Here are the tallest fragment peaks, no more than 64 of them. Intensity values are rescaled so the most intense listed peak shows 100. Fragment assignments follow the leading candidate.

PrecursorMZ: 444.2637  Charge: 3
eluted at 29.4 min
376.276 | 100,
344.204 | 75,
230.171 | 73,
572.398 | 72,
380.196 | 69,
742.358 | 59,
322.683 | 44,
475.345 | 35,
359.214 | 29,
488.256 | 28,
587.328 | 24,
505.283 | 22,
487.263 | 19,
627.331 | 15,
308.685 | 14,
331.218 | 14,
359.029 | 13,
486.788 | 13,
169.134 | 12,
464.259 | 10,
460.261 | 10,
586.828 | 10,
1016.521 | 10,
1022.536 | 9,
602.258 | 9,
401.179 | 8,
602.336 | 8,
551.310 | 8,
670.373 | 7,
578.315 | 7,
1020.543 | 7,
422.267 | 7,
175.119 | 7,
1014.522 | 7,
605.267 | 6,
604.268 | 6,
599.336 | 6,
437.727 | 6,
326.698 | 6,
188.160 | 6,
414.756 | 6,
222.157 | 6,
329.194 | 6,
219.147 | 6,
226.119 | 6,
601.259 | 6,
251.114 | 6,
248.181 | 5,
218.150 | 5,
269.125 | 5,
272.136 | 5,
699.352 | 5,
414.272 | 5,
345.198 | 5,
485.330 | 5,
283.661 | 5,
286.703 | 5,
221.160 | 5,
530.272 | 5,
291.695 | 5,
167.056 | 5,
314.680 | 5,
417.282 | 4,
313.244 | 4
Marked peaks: 230.171 -> cleaved tag, 272.136 -> internal RD, 286.703 -> y3²⁺, 322.683 -> b3²⁺, 331.218 -> a1, 359.214 -> b1, 376.276 -> y1, 380.196 -> b4²⁺, 401.179 -> internal ERD, 422.267 -> y5²⁺, 460.261 -> a2, 475.345 -> y2, 486.788 -> y6²⁺, 488.256 -> b2, 572.398 -> y3, 627.331 -> b3-NH3, 742.358 -> b4-NH3
First choice: [TMT6plex]-EERDPVK[TMT6plex]
Est. probability: 0.99
Other contenders: -
Modifications: a TMT 6/10/11-plex tag on the N-terminus and a TMT 6/10/11-plex tag on K7; Elemental formula: C52[13C]8H101N13[15N]2O18; Matched intensity: 58%; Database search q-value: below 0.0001; Protein match: Contactin-2 (Cntn2, Q61330); Residues: 140-146; Protein's organism: Mus musculus; Precursor neutral mass: 1329.769 Da

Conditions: The sample material stems from Mus musculus. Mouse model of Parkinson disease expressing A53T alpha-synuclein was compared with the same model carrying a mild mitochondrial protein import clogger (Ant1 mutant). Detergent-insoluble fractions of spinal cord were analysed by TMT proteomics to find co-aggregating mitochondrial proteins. Sample conditions: material: spinal cord, Triton X-100 insoluble fraction; extract: 0.5% Triton X-100 insoluble fraction. Protease for the digest: trypsin. Acquisition instrument: Orbitrap Fusion Lumos.